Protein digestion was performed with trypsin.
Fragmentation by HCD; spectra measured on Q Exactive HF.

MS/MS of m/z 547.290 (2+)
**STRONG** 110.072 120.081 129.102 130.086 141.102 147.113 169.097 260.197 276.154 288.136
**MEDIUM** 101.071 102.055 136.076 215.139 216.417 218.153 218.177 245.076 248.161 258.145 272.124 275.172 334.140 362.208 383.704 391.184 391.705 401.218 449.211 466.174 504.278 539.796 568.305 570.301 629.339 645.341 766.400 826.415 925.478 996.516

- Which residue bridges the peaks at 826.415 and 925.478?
  With a residue mass of 99.068, valine (V) matches the gap of 99.063.

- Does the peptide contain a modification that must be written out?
  None.

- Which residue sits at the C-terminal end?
  K (lysine).

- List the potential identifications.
  1) PAVCYQAITK, probability 99%

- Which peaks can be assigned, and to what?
  101.071 -> Q immonium, 129.102 -> y1-H2O, 130.086 -> y1-NH3, 136.076 -> Y immonium, 141.102 -> a2, 147.113 -> y1, 169.097 -> b2, 248.161 -> y2, 362.208 -> y6++, 466.174 -> internal CYQA, 826.415 -> y7, 925.478 -> y8, 996.516 -> y9

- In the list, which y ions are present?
  y1, y2, y6, y7, y8 and y9.

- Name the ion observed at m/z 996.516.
  Peak m/z 996.516 -> y9: the last 9 residues (AVCYQAITK), charge 1+.

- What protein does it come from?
  Cytokine-like nuclear factor N-PAC (Glyr1, Q922P9), residues 227 to 236.

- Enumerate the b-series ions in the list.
  b2.